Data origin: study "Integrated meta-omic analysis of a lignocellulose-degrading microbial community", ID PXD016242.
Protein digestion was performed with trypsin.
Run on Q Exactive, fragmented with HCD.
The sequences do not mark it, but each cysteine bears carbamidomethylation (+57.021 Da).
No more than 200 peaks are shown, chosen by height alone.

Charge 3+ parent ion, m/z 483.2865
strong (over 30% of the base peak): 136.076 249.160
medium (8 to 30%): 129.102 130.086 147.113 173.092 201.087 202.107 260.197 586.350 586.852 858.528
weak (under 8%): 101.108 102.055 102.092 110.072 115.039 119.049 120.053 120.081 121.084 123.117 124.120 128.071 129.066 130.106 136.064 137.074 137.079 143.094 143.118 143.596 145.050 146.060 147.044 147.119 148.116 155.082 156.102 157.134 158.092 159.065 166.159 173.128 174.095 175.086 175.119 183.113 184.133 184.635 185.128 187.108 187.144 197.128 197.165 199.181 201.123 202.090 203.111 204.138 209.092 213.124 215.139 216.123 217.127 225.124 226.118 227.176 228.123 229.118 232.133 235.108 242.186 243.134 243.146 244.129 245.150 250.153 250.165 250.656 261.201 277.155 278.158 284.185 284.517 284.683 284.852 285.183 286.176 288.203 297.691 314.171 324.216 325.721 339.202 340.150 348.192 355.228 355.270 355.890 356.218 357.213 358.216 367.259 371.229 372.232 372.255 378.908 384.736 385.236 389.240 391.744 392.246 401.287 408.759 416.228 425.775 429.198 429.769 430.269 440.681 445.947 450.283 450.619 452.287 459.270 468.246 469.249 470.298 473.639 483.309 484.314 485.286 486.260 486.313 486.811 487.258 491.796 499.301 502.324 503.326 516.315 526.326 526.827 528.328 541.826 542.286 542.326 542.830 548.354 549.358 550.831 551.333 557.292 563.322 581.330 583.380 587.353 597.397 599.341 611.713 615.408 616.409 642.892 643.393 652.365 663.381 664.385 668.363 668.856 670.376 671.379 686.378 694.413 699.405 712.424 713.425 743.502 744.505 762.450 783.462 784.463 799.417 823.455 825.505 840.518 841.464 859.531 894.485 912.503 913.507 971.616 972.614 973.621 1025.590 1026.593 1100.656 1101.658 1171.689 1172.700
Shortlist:
- YIAEIDKLIEIK, near certain
PTMs: none
Molecular formula: C68H114N14O20
Mass error: +3.0 ppm
Explained intensity: 71%
Organism: Acetivibrio thermocellus
Fragment matches:
136.076	Y immonium
249.160	a2
129.102	y1-H2O
147.113	y1
260.197	y2
201.087	internal AE
586.350	y10++
130.086	y1-NH3
173.092	internal AE-CO
586.852	y10++ isotope
858.528	y7
137.079	Y immonium isotope
215.139	internal EI-CO
277.155	b2
486.313	y8++
250.165	a2 isotope
102.055	E immonium
971.616	y8
185.128	internal IA
615.408	y5
371.229	y3-H2O
502.324	y4
743.502	y6
157.134	internal IA-CO
859.531	y7 isotope
314.171	internal IAE
389.240	y3
243.134	internal EI
244.129	internal DK
356.218	internal LIE
541.826	y9-H2O++
642.892	y11++
542.326	y9-H2O++ isotope
587.353	y10++ 2nd isotope
486.811	y8++ isotope
972.614	y8 isotope
550.831	y9++
470.298	internal IDKL
201.123	internal ID-CO
199.181	internal LI-CO
261.201	y2 isotope
357.213	internal IDK
744.505	y6 isotope
227.176	internal LI
429.769	y7++
616.409	y5 isotope
1100.656	y9
429.198	internal AEID
130.106	y1-H2O isotope
503.326	y4 isotope
229.118	internal ID
643.393	y11++ isotope
1101.658	y9 isotope
551.333	y9++ isotope
372.255	y6++
202.090	internal AE isotope
372.232	y3-H2O isotope
597.397	y5-H2O
148.116	y1 isotope
348.192	b3
225.124	internal EI-H2O
174.095	internal AE-CO isotope
840.518	y7-H2O
1171.689	y10
430.269	y7++ isotope
973.621	y8 2nd isotope
542.830	y9-H2O++ 2nd isotope
484.314	y4-H2O
355.270	internal KLI
278.158	b2 isotope
358.216	internal IDK isotope
101.108	K immonium
Apparently also in the isolation window: KLEDVTVDFLIR/3 at m/z 483.28, with y1 175.119, b2 242.186, y2 288.203, y3 401.287, b4 486.260, y4 548.354, y5 663.381, y6 762.450